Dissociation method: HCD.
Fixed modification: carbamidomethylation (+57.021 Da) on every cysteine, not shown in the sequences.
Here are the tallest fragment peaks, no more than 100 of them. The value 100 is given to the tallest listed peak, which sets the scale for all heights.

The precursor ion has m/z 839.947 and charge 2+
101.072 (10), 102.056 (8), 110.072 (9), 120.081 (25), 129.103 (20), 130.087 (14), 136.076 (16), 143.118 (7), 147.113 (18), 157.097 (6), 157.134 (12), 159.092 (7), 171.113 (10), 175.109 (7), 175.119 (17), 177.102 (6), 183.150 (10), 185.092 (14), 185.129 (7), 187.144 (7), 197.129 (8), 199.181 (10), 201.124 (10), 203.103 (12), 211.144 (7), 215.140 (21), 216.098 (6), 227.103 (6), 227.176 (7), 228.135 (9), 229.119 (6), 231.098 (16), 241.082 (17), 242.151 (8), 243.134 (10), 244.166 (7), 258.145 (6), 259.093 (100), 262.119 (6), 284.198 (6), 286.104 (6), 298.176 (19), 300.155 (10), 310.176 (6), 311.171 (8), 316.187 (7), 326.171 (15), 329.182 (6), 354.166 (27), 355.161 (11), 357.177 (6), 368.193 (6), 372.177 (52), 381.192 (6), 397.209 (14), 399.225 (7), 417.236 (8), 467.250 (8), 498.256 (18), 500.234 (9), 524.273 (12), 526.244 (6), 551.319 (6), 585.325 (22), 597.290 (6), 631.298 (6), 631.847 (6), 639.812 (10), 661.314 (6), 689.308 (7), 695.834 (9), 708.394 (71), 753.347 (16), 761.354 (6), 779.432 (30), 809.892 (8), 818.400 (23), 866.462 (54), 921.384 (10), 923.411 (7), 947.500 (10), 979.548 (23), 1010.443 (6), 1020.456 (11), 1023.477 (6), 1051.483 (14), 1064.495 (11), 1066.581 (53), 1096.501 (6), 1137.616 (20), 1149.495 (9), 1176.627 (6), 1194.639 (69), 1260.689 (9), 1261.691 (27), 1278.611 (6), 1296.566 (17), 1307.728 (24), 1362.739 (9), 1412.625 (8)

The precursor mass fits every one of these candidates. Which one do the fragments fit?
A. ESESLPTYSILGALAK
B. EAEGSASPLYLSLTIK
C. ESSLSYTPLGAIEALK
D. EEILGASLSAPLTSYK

D
The b and y ion matches total 1 for A, 1 for B, 2 for C and 14 for D.

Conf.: firm
Assignments: 102.056 -> a1, 129.103 -> y1-H2O, 130.087 -> y1-NH3, 136.076 -> Y immonium, 143.118 -> internal-LG-CO, 147.113 -> y1, 171.113 -> internal-LG, 183.150 -> internal-PL-CO, 187.144 -> internal-LT-CO, 197.129 -> internal-LT-H2O, 199.181 -> internal-IL-CO, 201.124 -> internal-SL, 211.144 -> internal-PL, 215.140 -> internal-LT, 216.098 -> internal-GAS, 227.176 -> internal-IL, 231.098 -> a2, 241.082 -> b2-H2O, 242.151 -> internal-LGA, 243.134 -> internal-EI, 259.093 -> b2, 284.198 -> internal-ILG, 310.176 -> y2, 329.182 -> internal-LGAS, 354.166 -> b3-H2O, 372.177 -> b3, 397.209 -> y3, 399.225 -> internal-PLTS, 467.250 -> b4-H2O, 498.256 -> y4, 524.273 -> b5-H2O, 708.394 -> y6, 779.432 -> y7, 866.462 -> y8, 979.548 -> y9, 1066.581 -> y10, 1137.616 -> y11, 1176.627 -> y12-H2O, 1194.639 -> y12, 1307.728 -> y13